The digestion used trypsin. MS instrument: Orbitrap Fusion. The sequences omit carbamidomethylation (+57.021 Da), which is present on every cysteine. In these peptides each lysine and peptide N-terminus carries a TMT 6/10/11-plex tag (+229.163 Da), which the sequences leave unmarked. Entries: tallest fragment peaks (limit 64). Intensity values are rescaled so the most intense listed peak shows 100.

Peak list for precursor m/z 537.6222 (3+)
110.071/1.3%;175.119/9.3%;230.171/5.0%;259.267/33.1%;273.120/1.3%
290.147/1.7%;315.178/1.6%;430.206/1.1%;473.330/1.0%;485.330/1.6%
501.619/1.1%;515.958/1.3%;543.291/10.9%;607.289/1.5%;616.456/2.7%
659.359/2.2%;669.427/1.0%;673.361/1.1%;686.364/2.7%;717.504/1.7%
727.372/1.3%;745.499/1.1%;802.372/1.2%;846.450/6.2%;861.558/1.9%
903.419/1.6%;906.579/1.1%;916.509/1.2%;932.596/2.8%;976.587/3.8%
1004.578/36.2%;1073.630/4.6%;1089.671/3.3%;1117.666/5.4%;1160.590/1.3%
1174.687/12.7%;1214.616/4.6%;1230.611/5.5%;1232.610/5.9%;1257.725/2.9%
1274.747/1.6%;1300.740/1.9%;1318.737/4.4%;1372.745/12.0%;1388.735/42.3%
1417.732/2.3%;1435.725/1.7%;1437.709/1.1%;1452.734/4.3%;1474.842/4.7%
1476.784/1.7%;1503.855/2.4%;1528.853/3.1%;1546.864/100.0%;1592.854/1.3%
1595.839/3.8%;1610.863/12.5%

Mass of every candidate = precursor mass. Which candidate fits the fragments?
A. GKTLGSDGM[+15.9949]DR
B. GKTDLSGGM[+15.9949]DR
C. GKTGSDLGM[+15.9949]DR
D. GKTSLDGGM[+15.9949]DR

C = GKTGSDLGM[+15.9949]DR. How many b and y ions match? 5 for A, 5 for B, 7 for C and 5 for D.

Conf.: 0.99
Interpreted peaks:
- y1, 175.119
- y2, 290.147
- y5, 607.289
- b3, 745.499
- b6, 1004.578
- b7, 1117.666
- b8, 1174.687
- y2-NH3, 273.120
- y4-CH4SO, 430.206
- y5-CH4SO, 543.291
- y8-CH4SO, 802.372
- y9-CH4SO, 903.419
- b9-CH4SO, 1257.725
- b10-CH4SO, 1372.745
- a2, 616.456
- a3, 717.504
- a6, 976.587
- a7, 1089.671
- precursor, 1610.863
- whole tag, 230.171